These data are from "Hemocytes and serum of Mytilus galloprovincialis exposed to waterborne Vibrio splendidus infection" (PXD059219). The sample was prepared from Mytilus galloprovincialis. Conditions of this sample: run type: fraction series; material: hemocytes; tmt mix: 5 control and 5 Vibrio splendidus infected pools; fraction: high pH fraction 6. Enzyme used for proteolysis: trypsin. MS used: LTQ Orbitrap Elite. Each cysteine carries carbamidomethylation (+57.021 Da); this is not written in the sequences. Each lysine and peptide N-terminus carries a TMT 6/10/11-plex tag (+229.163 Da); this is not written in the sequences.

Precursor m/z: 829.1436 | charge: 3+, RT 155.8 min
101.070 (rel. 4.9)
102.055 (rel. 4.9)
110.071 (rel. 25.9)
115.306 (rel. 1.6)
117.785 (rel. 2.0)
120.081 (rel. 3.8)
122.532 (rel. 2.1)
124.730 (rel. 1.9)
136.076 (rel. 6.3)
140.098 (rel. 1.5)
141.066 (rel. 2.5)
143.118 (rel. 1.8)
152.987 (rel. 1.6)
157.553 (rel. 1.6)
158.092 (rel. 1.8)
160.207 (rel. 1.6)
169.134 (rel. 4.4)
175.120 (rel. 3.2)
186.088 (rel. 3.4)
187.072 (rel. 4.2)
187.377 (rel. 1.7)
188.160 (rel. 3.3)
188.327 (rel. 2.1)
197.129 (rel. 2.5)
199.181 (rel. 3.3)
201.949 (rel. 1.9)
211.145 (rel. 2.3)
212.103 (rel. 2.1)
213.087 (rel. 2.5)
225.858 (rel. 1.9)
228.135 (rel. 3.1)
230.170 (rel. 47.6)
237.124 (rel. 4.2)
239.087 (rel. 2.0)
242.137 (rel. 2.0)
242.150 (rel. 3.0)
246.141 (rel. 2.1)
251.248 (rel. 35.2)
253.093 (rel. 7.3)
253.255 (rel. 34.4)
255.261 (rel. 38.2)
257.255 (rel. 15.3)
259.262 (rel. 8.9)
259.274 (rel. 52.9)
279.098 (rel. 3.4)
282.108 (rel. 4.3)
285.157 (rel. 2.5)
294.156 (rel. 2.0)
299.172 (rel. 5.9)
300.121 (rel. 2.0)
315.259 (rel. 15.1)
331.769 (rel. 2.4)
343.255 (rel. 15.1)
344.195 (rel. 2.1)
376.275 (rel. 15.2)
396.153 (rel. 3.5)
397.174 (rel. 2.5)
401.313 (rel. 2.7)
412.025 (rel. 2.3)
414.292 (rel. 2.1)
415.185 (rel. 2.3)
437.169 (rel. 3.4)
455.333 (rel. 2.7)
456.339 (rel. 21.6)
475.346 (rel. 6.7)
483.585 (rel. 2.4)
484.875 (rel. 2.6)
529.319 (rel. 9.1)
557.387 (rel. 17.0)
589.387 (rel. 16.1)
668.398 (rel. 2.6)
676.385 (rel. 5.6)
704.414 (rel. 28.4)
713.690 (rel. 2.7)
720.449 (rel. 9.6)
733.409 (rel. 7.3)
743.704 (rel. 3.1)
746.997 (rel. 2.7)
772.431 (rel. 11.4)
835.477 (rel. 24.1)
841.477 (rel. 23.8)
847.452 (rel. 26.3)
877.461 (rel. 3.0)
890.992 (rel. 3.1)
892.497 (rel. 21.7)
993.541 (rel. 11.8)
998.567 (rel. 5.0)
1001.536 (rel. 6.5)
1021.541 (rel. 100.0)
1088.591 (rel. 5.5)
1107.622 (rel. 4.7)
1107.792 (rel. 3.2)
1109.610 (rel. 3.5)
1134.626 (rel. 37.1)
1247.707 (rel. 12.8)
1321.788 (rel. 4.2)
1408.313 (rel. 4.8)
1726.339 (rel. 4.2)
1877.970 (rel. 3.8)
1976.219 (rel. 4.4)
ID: IITYDGELLLQGVHDNVK, very strong
Modifications: only the fixed ones | Molecular formula: C107[13C]8H187N25[15N]2O33 | Mass error: +3.9 ppm | Matched intensity: 55% | Bond coverage: 14 of 17 | Measured neutral mass: 2484.409 Da
Assignments: 376.275 y1, 475.346 y2, 589.387 y3, 704.414 y4, 841.477 y5, 343.255 b1, 456.339 b2, 557.387 b3, 720.449 b4, 835.477 b5, 892.497 b6, 1021.541 b7, 1134.626 b8, 1247.707 b9, 344.195 y4-NH3++, 315.259 a1, 993.541 a7, 158.092 int QG-CO, 186.088 int QG, 187.072 int GE, 242.150 int LQ, 253.093 int HD, 279.098 int YD, 285.157 int QGV, 294.156 int GVH, 299.172 int LQG, 415.185 int DGEL, 437.169 int TYDG, 101.070 Q immonium, 102.055 E immonium, 110.071 H immonium, 136.076 Y immonium, 230.170 whole tag